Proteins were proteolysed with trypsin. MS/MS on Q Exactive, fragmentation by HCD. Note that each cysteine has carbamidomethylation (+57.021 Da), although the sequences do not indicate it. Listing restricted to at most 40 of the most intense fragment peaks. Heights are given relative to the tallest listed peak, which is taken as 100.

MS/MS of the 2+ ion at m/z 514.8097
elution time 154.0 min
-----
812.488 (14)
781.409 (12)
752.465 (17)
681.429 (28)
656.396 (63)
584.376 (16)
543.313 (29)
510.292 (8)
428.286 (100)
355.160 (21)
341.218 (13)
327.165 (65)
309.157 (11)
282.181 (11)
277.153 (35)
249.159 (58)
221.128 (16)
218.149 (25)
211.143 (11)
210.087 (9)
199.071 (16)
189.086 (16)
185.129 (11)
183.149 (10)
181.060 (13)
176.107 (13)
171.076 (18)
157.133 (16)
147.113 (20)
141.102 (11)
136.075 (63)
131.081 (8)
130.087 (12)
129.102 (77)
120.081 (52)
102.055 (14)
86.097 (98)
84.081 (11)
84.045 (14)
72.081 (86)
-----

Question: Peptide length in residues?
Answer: 9 residues in total.

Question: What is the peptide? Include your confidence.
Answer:
  YLAPPLVQK - high

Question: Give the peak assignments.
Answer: 72.08: V immonium | 84.05: Q-NH3 immonium | 84.08: K-NH3 immonium | 86.10: L/I immonium | 129.10: y1-H2O | 130.09: y1-NH3 | 136.08: Y immonium | 147.11: y1 | 249.16: a2 | 277.15: b2 | 282.18: int. LAP | 341.22: y6^2 | 584.38: y5 | 681.43: y6 | 752.47: y7
Likely also present: ESGVLDPLAK/2 at m/z 514.78, with 218.15: y2 | 428.29: y4 | 543.31: y5 | 656.40: y6 | 812.49: y8